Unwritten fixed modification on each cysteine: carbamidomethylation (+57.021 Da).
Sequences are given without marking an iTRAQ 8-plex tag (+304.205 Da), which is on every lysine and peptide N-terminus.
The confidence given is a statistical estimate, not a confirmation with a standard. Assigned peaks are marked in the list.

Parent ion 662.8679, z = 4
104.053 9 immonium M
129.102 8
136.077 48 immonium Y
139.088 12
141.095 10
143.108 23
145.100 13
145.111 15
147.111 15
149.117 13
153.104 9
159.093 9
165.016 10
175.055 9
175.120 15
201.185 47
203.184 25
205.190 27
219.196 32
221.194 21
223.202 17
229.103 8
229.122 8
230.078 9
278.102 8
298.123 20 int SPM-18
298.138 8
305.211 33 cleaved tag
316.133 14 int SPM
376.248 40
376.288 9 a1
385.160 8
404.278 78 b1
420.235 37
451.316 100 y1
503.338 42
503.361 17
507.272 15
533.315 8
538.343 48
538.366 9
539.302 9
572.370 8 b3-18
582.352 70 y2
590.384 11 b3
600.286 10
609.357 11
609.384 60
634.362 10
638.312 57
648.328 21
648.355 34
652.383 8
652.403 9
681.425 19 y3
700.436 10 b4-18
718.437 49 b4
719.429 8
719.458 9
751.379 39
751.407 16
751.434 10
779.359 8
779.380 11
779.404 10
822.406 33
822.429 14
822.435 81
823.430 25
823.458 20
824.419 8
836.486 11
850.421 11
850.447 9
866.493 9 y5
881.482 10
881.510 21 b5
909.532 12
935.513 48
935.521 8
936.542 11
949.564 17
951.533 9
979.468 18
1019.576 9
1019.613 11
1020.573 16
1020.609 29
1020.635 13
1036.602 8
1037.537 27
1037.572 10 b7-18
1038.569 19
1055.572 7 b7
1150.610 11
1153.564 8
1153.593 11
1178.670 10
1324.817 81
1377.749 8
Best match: VVSQYSSLLSPMSVNAVMK
Posterior probability: 99%
Calculated mass: 2647.4539 Da
Error: -4.3 ppm
Matched intensity: 25%
Bonds covered: 9 of 18
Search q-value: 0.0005
Protein match: T-complex protein 1 subunit delta (CCT4, A0ABI7VRY6)
Position in protein: 264-282
Taxon: Felis catus

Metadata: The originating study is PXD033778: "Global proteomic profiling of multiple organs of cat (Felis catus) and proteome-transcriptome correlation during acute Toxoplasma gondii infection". The sample under study is from Felis catus. The sample: time: 7 days post-infection. The protease used was trypsin. Spectrometer: TripleTOF 5600.